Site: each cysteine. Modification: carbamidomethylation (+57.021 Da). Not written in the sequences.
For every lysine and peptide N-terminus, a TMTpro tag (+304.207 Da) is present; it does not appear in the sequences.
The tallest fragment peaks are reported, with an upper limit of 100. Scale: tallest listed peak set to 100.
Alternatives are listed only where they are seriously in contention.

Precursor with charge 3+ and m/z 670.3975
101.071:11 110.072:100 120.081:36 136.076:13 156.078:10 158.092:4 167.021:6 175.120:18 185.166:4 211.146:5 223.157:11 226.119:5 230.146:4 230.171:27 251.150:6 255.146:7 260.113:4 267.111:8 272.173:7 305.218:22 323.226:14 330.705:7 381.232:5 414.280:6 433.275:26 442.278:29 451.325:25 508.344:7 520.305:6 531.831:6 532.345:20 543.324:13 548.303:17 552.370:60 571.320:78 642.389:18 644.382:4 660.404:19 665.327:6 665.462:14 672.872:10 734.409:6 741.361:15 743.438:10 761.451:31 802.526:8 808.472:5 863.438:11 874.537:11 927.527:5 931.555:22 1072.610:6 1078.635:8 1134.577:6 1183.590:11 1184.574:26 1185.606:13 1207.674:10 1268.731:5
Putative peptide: QVQTIGFEHITK - near certain
Formula: C79[13C]14H151N19[15N]4O25
Calculated monoisotopic mass: 2008.1603 Da
Backbone bonds with an ion: 11 of 11
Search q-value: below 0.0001
Observed mass: 2008.171 Da
Residues the ladder does not order: none
Annotated peaks: 451.325: y1; 552.370: y2; 665.462: y3; 802.526: y4; 433.275: b1; 532.345: b2; 660.404: b3; 761.451: b4; 874.537: b5; 931.555: b6; 1078.635: b7; 1207.674: b8; 672.872: b9(2+); 642.389: b3-H2O; 743.438: b4-H2O; 223.157: HI-CO internal; 251.150: HI internal; 267.111: EH internal; 101.071: Imm-Q; 110.072: Imm-H; 120.081: Imm-F; 305.218: cleaved tag

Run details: The sample is from Mus musculus. Conditions of this sample: material: medial prefrontal cortex. The protein sample was treated with trypsin for digestion. Acquired on Orbitrap Fusion Lumos.